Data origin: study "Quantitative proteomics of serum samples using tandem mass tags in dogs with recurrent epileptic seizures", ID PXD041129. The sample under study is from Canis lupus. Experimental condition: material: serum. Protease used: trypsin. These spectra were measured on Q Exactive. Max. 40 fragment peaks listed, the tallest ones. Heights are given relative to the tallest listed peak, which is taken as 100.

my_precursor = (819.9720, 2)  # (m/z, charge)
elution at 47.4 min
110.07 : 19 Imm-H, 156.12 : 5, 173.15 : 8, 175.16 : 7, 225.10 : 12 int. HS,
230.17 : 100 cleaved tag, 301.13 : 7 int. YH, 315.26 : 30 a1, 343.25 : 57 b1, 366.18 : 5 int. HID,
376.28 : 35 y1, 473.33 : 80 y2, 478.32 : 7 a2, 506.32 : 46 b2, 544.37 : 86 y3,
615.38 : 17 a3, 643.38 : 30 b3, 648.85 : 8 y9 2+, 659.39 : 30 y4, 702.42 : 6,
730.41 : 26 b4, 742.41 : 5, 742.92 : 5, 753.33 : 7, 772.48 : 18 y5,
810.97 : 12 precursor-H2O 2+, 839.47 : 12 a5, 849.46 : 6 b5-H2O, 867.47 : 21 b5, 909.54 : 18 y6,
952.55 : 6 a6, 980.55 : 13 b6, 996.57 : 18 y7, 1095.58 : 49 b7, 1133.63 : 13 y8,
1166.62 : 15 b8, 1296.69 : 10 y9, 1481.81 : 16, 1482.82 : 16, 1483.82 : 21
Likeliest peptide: (+229.16)-IYHSHIDAPK(+229.16), 99%
Modified residues: a TMT 6/10/11-plex tag on the N-terminus and a TMT 6/10/11-plex tag on K10
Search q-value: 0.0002
Order taken from the database: none